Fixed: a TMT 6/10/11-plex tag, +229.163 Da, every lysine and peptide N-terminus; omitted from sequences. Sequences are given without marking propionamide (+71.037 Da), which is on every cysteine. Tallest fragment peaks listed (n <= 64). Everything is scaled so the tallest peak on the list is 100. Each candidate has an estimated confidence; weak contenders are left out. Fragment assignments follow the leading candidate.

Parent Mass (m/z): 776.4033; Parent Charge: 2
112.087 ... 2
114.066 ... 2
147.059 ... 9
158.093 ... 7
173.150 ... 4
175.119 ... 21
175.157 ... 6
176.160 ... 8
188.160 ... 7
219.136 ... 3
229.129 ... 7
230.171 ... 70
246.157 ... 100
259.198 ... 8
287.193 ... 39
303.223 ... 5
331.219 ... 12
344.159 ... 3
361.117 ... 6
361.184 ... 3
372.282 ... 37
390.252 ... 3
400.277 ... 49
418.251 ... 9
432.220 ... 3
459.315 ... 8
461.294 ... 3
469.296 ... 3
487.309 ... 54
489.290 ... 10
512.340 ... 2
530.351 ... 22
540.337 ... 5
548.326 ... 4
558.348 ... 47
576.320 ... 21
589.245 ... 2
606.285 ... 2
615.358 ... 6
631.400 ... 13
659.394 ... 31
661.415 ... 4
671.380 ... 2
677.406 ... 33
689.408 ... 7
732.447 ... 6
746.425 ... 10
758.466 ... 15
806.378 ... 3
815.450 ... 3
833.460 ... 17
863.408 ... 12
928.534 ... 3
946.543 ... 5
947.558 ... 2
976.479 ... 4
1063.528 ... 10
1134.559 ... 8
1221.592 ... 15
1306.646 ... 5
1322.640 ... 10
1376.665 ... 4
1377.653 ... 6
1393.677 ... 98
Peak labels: 175.119 is y1 +R, 246.157 is y2 +A, 361.184 is y3 +D, 432.220 is y4 +A, 806.378 is y7 +SLC, 863.408 is y8 +G, 976.479 is y9 +I, 1063.528 is y10 +S, 1134.559 is y11 +A, 1221.592 is y12 +S, 331.219 is b1 +T, 418.251 is b2 +S, 489.290 is b3 +A, 576.320 is b4 +S, 689.408 is b5 +I, 746.425 is b6 +G, 833.460 is b7 +S, 946.543 is b8 +L, 1306.646 is b11 +CAD, 158.093 is y1-NH3, 229.129 is y2-NH3, 344.159 is y3-NH3, 589.245 is y5-NH3, 815.450 is b7-H2O, 928.534 is b8-H2O, 303.223 is a1, 390.252 is a2, 461.294 is a3, 548.326 is a4, 361.117 is internal-CAD, 112.087 is immonium R-NH3, 230.171 is tag ion
Interpretation: TSASIGSLCADAR (99%)
PTMs: only the fixed ones
Calculated monoisotopic mass: 1550.7925 Da
Mass error: -0.3 ppm
Matched intensity: 42%
Backbone bonds with an ion: 12 of 12
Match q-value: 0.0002
Protein: Myelin proteolipid protein (Plp1, P60202)
Protein positions: 193-205
Measured neutral mass: 1550.792 Da

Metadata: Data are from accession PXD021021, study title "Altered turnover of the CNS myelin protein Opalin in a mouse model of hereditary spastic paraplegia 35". Species sampled: Mus musculus. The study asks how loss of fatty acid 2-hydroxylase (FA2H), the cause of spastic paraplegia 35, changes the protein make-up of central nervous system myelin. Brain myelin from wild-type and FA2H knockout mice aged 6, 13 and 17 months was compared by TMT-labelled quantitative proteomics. Enzymatic digestion was performed using trypsin. Instrument: LTQ Orbitrap Velos. Peaks come from MaxQuant's processed lists, in which most multiply charged fragments are given as 1+.